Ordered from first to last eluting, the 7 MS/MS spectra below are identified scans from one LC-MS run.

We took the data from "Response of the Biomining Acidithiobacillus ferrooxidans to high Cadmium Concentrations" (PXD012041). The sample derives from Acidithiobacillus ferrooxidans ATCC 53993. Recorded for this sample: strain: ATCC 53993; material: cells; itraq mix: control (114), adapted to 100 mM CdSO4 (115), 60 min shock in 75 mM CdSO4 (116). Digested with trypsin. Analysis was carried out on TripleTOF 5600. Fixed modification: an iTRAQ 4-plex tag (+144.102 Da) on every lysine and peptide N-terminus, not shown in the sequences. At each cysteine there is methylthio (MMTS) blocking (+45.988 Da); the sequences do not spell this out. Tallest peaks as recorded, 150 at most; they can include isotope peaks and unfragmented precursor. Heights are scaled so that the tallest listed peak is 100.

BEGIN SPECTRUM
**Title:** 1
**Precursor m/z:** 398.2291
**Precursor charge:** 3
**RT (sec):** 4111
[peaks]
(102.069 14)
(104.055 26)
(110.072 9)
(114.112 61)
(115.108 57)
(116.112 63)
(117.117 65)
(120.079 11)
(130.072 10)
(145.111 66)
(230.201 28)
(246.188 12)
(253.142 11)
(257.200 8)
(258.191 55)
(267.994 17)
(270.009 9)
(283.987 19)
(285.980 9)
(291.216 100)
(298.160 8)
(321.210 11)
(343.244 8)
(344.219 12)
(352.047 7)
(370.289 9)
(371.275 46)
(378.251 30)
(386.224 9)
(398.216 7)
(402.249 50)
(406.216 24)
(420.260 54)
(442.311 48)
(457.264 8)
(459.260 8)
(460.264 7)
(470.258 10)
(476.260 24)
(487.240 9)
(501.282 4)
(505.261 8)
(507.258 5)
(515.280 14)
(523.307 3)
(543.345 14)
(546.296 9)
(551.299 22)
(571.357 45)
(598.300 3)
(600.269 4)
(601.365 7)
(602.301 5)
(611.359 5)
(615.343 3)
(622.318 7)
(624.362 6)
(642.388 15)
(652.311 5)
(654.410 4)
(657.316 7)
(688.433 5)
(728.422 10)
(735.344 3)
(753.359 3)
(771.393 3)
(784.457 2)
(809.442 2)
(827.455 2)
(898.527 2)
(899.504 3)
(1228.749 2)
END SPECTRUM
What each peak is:
- 291.216: y1
- 117.117: reporter
- 116.112: reporter
- 114.112: reporter
- 115.108: reporter
- 258.191: b1
- 420.260: y2
- 402.249: y2-H2O
- 442.311: b3
- 371.275: b2
- 571.357: b4
- 230.201: a1
- 104.055: immonium M
- 551.299: y3
- 642.388: b5
Possible peptides: {"IIAEAMEK": "99%"}
PTMs: only the fixed ones
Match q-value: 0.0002
Species: Acidithiobacillus ferrooxidans

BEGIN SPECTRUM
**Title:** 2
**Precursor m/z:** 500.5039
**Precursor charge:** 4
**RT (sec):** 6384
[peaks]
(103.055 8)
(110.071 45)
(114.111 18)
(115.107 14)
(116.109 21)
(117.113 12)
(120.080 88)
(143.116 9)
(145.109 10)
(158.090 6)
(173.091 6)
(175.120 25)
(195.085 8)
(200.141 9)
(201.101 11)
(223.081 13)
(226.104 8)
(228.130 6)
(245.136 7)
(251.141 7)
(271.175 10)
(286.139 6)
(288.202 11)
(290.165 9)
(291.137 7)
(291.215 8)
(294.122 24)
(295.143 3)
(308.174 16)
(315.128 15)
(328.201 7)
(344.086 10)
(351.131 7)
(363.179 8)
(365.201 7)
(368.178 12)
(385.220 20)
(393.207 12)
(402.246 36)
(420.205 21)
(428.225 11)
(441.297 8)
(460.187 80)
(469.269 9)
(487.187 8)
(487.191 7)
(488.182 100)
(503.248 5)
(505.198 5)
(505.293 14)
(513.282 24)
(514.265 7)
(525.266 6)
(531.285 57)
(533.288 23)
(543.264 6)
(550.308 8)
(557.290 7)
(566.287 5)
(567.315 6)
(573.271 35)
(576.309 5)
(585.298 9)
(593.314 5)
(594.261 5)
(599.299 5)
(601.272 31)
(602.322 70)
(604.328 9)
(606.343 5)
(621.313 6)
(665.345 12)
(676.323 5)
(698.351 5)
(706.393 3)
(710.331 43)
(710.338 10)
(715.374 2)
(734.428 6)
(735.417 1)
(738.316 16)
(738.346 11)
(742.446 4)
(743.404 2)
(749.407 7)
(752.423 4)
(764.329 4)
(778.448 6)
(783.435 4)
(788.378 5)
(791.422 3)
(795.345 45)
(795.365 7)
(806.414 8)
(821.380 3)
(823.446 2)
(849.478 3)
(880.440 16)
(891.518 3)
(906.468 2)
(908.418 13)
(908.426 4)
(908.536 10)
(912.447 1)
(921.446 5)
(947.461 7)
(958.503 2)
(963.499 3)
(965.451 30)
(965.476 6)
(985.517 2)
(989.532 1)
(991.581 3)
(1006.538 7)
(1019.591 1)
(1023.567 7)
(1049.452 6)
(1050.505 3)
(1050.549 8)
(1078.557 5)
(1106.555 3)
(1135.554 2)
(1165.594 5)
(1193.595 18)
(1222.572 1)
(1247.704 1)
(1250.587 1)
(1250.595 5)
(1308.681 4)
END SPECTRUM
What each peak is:
- 488.182: b3
- 120.080: immonium F
- 460.187: a3
- 602.322: y5
- 531.285: y4
- 110.071: immonium H
- 795.345: b6
- 710.331: a5
- 402.246: y3
- 573.271: a4
- 601.272: b4
- 965.451: b8
- 175.120: y1
- 513.282: y4-H2O
- 116.109: reporter
- 385.220: y3-NH3
- 114.111: reporter
- 308.174: GHL internal
- 880.440: a7
- 738.316: b5
- 315.128: AEN internal
- 115.107: reporter
- 117.113: reporter
- 288.202: y2
- 271.175: y2-NH3
- 145.109: cleaved tag
- 585.298: y5-NH3
- 1050.549: a9
- 806.414: y7
- 947.461: b8-H2O
- 351.131: b2
- 514.265: y4-NH3
- 749.407: y6
- 286.139: GLD internal
- 158.090: y1-NH3
- 1250.595: b11
- 1078.557: b9
- 921.446: y8
- 908.426: b7
Possible peptides: {"CGHLHGLGLDGFAENIR": "90%"}
PTMs: only the fixed ones
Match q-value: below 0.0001
Species: Acidithiobacillus ferrooxidans

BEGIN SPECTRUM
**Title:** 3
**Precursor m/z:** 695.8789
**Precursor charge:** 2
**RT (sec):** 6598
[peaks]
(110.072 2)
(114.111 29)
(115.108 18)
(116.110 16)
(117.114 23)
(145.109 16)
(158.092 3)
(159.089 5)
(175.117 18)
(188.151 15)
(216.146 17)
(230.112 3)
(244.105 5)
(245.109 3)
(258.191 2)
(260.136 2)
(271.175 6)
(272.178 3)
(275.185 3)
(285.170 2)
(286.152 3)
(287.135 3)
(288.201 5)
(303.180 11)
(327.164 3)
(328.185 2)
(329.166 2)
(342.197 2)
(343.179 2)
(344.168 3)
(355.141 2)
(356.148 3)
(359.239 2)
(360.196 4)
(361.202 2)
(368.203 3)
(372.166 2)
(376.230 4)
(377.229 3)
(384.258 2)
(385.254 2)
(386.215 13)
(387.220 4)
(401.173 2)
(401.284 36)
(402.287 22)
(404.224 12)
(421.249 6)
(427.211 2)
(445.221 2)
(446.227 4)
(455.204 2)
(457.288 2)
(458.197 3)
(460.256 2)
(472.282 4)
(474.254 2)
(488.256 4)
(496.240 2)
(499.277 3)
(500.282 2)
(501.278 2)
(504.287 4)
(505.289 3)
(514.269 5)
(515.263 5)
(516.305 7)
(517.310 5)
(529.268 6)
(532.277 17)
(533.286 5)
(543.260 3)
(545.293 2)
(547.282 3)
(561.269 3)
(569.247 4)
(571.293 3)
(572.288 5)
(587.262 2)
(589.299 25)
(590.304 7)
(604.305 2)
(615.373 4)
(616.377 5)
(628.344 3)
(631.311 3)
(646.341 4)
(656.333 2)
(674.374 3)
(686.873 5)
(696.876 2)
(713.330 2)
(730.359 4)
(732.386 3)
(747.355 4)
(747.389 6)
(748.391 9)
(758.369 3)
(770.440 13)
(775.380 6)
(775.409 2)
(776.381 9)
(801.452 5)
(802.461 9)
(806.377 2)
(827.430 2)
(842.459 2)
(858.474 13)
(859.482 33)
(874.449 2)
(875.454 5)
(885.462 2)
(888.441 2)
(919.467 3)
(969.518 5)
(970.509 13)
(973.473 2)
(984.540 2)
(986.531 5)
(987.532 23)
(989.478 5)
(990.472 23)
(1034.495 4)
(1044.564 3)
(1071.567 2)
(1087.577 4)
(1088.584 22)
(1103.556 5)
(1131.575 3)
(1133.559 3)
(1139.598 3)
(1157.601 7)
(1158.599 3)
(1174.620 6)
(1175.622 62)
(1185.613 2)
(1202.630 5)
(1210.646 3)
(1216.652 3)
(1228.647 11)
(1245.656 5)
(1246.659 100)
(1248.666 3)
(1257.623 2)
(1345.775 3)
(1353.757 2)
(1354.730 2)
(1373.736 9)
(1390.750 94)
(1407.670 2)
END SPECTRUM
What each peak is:
- 1175.622: y10 M+1
- 401.284: y3
- 859.482: y7 M+1
- 114.111: reporter
- 589.299: b5
- 987.532: y8 M+1
- 990.472: b8 M+1
- 117.114: reporter
- 1088.584: y9 M+1
- 175.117: y1
- 115.108: reporter
- 216.146: b1
- 532.277: b4
- 145.109: cleaved tag
- 116.110: reporter
- 188.151: a1
- 386.215: b3-H2O
- 858.474: y7
- 404.224: b3
- 303.180: b2
- 748.391: a6 M+1
- 802.461: y6 M+1
- 776.381: b6 M+1
- 590.304: b5 M+1
- 516.305: y4
- 1157.601: y10-NH3
- 1174.620: y10
- 271.175: y2-NH3
- 775.380: b6
- 747.389: a6
- 288.201: y2
- 517.310: y4 M+1
- 989.478: b8
- 686.873: precursor-NH3²⁺
- 514.269: b4-H2O
- 616.377: y5 M+1
- 159.089: immonium W
- 875.454: b7 M+1
- 986.531: y8
- 801.452: y6
- 533.286: b4 M+1
- 572.288: b5-NH3
- 969.518: y8-NH3
- 515.263: b4-NH3
- 376.230: a3
- 387.220: b3-H2O M+1
- 615.373: y5
- 504.287: a4
- 1087.577: y9
- 505.289: a4 M+1
- 1158.599: y10-NH3 M+1
- 499.277: y4-NH3
- 571.293: b5-H2O
- 458.197: GWVD internal
- 758.369: b6-NH3
- 275.185: a2
- 287.135: TQG internal
- 158.092: y1-NH3
- 342.197: DLL internal
- 384.258: y3-NH3
- 874.449: b7
- 328.185: VDL internal
- 285.170: b2-H2O
- 500.282: y4-NH3 M+1
- 372.166: QGW internal
Possible peptides: {"ASTQGWVDLLR with an M+1 precursor": "90%"}
PTMs: only the fixed ones

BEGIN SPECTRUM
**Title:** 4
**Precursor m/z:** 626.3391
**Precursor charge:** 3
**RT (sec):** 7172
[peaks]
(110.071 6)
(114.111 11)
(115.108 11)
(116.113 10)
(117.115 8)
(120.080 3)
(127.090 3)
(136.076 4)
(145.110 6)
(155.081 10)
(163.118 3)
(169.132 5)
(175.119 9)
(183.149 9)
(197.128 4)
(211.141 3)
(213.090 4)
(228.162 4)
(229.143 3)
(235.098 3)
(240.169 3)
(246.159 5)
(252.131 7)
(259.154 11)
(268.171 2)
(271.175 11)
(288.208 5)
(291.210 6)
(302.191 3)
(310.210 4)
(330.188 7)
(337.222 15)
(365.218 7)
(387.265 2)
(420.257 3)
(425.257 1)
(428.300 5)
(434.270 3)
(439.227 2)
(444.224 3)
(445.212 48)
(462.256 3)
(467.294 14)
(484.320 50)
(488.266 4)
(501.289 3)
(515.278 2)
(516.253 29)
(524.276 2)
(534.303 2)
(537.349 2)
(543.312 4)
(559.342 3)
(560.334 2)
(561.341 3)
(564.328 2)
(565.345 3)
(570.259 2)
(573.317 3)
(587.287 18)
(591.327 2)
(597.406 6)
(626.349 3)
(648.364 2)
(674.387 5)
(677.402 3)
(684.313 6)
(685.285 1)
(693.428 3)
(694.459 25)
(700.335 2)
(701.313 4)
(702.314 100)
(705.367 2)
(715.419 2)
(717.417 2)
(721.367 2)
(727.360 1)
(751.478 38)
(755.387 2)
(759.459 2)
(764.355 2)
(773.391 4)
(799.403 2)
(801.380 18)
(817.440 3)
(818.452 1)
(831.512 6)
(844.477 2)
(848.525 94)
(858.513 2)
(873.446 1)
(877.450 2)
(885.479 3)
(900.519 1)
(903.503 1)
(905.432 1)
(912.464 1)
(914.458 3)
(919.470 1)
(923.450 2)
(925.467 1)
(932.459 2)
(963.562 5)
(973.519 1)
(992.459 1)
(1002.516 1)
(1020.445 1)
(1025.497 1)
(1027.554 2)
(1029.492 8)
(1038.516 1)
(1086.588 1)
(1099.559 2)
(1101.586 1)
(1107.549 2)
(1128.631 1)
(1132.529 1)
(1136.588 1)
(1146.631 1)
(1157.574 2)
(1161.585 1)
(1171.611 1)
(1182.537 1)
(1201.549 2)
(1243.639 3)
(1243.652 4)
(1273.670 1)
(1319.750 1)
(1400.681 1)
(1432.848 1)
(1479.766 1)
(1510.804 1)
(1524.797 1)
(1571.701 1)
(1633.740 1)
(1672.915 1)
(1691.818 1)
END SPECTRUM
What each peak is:
- 702.314: b6
- 848.525: y8
- 484.320: y4
- 445.212: b3
- 751.478: y7
- 516.253: b4
- 694.459: y6
- 801.380: b7
- 587.287: b5
- 467.294: y4-NH3
- 114.111: reporter
- 271.175: y2-NH3
- 115.108: reporter
- 259.154: b1
- 116.113: reporter
- 155.081: PG internal
- 175.119: y1
- 117.115: reporter
- 1029.492: b9
- 252.131: PGP internal
- 330.188: b2
- 365.218: PGPI internal
- 145.110: cleaved tag
- 831.512: y8-NH3
- 684.313: b6-H2O
- 597.406: y5
- 169.132: PV-CO internal
- 963.562: y9
- 288.208: y2
- 773.391: a7
- 197.128: PV internal
- 310.210: IPV internal
- 561.341: PGPIPV internal
- 914.458: b8
- 302.191: a2
- 387.265: y3
- 570.259: b5-NH3
- 685.285: b6-NH3
Possible peptides: {"NADAADVLDPGPIPVIR": "99%"}
PTMs: only the fixed ones
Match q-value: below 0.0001
Species: Acidithiobacillus ferrooxidans

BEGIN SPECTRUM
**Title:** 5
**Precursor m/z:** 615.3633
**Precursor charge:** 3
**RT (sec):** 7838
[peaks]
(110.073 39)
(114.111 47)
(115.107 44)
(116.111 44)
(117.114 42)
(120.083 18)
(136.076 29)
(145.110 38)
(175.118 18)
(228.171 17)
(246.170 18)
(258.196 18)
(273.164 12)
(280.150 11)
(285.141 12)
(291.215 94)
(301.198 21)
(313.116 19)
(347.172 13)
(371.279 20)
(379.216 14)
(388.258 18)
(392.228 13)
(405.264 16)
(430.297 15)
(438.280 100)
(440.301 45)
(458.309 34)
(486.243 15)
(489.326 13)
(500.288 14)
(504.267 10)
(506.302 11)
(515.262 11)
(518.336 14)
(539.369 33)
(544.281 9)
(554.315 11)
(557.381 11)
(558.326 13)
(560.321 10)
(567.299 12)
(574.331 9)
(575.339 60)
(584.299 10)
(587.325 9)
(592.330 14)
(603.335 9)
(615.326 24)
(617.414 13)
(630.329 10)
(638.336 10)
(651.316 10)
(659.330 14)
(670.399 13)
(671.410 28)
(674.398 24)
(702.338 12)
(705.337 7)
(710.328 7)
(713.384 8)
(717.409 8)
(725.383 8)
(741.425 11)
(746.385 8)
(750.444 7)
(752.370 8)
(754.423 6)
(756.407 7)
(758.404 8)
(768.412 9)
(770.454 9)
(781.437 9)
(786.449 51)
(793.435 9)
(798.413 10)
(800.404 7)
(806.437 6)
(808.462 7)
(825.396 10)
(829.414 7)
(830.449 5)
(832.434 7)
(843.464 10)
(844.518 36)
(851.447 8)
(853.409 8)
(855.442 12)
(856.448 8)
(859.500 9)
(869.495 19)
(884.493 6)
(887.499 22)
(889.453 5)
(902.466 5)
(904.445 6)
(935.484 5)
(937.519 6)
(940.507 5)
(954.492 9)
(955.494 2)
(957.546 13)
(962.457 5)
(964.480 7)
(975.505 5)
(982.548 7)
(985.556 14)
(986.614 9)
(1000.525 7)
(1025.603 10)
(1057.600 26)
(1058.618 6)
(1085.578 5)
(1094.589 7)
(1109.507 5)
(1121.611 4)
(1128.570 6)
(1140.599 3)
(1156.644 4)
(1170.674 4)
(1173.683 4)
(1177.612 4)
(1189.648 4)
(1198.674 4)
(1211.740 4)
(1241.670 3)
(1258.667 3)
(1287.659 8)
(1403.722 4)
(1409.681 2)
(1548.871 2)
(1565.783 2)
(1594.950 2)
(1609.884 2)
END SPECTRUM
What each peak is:
- 438.280: y2
- 291.215: y1
- 575.339: y3
- 786.449: b6
- 114.111: reporter
- 440.301: b3-H2O
- 115.107: reporter
- 116.111: reporter
- 117.114: reporter
- 110.073: immonium H
- 145.110: cleaved tag
- 844.518: y6
- 458.309: b3
- 539.369: b4-H2O
- 671.410: b5
- 1057.600: b9
- 674.398: y4
- 887.499: b7
- 371.279: b2
- 869.495: b7-H2O
- 258.196: b1
- 120.083: immonium F
- 558.326: y3-NH3
- 557.381: b4
- 859.500: a7
- 770.454: y5-NH3
- 1173.683: y9
- 1156.644: y9-NH3
- 1170.674: b10
Possible peptides: {"ILSVNDTIGLVHFK": "99%"}
PTMs: only the fixed ones
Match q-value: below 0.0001
Species: Acidithiobacillus ferrooxidans

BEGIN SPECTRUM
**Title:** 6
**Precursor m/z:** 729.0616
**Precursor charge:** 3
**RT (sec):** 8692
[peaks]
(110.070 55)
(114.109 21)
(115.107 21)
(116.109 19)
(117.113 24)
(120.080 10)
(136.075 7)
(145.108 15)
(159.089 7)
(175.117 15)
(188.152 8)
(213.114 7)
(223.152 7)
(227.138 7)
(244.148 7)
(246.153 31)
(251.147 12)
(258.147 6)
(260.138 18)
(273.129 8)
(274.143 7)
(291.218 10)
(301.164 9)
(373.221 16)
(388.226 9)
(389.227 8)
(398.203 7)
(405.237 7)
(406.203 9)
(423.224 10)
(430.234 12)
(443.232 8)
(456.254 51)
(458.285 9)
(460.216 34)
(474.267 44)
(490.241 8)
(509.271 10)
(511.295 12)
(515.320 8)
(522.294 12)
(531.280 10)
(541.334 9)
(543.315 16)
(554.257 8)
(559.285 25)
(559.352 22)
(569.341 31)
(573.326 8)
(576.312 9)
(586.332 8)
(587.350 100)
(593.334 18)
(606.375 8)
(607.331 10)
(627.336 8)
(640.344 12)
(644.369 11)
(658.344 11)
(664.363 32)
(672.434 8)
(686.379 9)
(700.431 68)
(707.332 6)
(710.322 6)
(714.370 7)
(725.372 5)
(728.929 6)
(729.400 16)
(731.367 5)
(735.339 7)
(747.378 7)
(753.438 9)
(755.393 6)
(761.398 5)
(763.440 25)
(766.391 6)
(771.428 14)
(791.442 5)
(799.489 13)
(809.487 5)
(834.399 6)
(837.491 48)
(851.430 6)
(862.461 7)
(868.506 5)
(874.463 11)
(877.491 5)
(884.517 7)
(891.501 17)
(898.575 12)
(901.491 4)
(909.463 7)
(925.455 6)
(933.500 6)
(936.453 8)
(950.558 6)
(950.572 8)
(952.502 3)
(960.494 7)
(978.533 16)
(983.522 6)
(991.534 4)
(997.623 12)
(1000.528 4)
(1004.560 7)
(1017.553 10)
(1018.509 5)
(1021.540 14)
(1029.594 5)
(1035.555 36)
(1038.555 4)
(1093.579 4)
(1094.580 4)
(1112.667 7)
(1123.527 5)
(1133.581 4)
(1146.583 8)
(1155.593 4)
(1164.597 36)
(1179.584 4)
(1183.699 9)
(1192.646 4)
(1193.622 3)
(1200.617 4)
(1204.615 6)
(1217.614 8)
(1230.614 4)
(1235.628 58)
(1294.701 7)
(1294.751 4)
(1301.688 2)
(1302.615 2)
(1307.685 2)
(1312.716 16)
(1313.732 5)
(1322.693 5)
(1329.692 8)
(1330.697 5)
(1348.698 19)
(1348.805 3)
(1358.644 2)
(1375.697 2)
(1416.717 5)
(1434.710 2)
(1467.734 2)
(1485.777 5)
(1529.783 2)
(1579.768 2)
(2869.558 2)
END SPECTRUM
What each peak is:
- 587.350: b4
- 700.431: b5
- 1235.628: y12
- 110.070: immonium H
- 456.254: b3-H2O
- 837.491: b6
- 474.267: b3
- 1035.555: y10
- 1164.597: y11
- 664.363: y6
- 569.341: b4-H2O
- 763.440: y7
- 117.113: reporter
- 559.352: a4
- 114.109: reporter
- 115.107: reporter
- 1348.698: y13
- 116.109: reporter
- 593.334: y5
- 260.138: b1
- 891.501: y8
- 373.221: b2
- 978.533: y9
- 175.117: y1
- 145.108: cleaved tag
- 522.294: y4
- 251.147: IH internal
- 874.463: y8-NH3
- 423.224: y3
- 120.080: immonium F
- 1017.553: y10-H2O
- 509.271: y10-H2O²⁺
- 406.203: y3-NH3
- 576.312: y5-NH3
- 1217.614: y12-H2O
- 950.572: b7
- 1146.583: y11-H2O
- 672.434: a5
- 1294.701: b11
- 223.152: IH-CO internal
- 1485.777: y14
- 1018.509: y10-NH3
Possible peptides: {"DLTLIHLAEGSQVAAVFTR": "99%"}
PTMs: only the fixed ones
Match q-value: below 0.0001
Species: Acidithiobacillus ferrooxidans

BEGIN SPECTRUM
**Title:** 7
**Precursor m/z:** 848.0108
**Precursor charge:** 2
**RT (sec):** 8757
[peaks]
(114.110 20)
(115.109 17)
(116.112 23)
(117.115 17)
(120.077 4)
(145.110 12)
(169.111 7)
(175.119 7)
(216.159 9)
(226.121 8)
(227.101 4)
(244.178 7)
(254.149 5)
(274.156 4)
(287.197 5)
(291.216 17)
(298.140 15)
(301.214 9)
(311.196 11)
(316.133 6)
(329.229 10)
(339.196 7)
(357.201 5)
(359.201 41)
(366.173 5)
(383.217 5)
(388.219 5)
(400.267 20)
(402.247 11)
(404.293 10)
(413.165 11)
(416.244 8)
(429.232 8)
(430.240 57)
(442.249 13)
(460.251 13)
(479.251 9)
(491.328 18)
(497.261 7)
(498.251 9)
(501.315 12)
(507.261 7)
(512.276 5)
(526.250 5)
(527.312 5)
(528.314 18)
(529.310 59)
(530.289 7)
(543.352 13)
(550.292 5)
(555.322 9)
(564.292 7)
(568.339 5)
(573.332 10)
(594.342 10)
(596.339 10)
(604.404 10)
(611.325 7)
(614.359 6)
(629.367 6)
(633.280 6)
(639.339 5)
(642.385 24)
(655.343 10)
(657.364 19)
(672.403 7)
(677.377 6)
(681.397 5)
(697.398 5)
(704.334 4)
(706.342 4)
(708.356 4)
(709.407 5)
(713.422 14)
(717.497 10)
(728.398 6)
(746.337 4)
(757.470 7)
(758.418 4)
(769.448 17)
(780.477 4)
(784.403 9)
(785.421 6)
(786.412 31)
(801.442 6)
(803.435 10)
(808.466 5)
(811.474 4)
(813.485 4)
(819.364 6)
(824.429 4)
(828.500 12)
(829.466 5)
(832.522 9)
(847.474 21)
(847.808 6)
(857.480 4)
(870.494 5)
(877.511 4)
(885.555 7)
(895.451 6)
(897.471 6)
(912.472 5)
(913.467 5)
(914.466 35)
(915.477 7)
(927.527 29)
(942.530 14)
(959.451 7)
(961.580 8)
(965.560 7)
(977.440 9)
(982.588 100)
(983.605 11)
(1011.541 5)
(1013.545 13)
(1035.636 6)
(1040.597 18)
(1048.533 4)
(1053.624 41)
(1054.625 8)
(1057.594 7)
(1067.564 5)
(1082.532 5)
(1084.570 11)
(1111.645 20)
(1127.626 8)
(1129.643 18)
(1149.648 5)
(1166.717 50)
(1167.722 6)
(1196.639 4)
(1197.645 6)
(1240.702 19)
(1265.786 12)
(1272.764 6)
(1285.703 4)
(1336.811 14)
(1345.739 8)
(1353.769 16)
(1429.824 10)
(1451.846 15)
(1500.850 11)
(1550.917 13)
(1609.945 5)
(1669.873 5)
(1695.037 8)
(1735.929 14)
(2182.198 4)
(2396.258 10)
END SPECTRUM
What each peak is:
- 982.588: y10
- 529.310: b4
- 430.240: b3
- 1166.717: y12
- 359.201: b2
- 1053.624: y11
- 642.385: b5
- 116.112: reporter
- 114.110: reporter
- 115.109: reporter
- 117.115: reporter
- 1451.846: y15
- 1336.811: y14
- 713.422: b6
- 501.315: a4
- 1265.786: y13
- 402.247: a3
- 1054.625: y11 M+1
- 175.119: y1
- 965.560: y10-NH3
- 244.178: b1
- 885.555: y9
- 1035.636: y11-H2O
- 1167.722: y12 M+1
- 527.312: y11²⁺
Possible peptides: {"VDAVLAPGALSAVLVR": "99%"}
PTMs: only the fixed ones
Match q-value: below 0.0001
Species: Acidithiobacillus ferrooxidans
Probable co-eluting peptide: VDTLVDQKLEAIGTPEALALR [z=3] - b3 460.251, b4 573.332, b5 672.403, y7 769.448, y8 870.494, b7 915.477, y10 1040.597, y11 1111.645, y13 1353.769, b18 2182.198